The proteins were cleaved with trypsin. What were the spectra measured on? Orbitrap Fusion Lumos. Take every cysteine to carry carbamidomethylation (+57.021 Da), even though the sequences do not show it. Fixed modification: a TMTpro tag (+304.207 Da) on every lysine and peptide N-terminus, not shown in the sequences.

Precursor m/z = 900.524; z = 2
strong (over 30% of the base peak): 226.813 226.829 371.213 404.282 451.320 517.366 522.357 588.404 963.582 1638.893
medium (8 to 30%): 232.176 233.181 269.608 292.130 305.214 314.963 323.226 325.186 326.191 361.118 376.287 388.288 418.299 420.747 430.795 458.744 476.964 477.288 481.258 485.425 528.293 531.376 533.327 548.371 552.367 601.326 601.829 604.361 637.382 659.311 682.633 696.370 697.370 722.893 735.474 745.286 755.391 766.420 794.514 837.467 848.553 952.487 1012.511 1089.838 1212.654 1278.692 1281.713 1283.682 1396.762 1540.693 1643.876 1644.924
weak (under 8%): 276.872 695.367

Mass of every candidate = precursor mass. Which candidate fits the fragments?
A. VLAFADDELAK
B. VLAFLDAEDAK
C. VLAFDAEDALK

Candidate B: VLAFLDAEDAK. Looking at matched b and y ions, we get 10 for A, 16 for B and 8 for C.

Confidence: 99%
Peak labels: 305.214 (intact tag), 376.287 (a1), 404.282 (b1), 451.320 (y1), 517.366 (b2), 522.357 (y2), 588.404 (b3), 637.382 (y3), 735.474 (b4), 766.420 (y4), 837.467 (y5), 848.553 (b5), 952.487 (y6), 963.582 (b6), 1212.654 (y8), 1278.692 (b9), 1283.682 (y9), 1396.762 (y10)